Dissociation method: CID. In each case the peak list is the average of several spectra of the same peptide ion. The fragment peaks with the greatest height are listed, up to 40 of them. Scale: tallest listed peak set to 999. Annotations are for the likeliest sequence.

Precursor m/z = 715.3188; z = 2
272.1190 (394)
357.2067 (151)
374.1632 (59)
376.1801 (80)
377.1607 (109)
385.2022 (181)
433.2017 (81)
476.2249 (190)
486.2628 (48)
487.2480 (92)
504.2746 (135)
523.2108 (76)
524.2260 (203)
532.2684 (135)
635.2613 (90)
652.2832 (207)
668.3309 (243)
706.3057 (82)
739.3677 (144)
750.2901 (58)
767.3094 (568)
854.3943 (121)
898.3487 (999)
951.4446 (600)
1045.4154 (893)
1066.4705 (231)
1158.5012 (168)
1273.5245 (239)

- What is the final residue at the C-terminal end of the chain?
  Lysine, written K.

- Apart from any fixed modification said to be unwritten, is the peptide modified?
  The answer is no.

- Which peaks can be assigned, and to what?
  - 377.1607: y3
- 524.2260: y4
- 652.2832: y5
- 767.3094: y6
- 898.3487: y7
- 1045.4154: y8
- 523.2108: y8++
- 1158.5012: y9
- 1273.5245: y10
- 272.1190: b3
- 385.2022: b4
- 532.2684: b5
- 635.2613: y5-NH3
- 750.2901: y6-NH3
- 357.2067: a4
- 504.2746: a5
- 706.3057: precursor-H2O++
- 376.1801: internal-DLF

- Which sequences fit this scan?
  {"GVDLFMDQFDDK": 0.99}

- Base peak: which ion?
  The peak at m/z 898.3487 comes from y7, that is, the last 7 residues (MDQFDDK), charge 1+.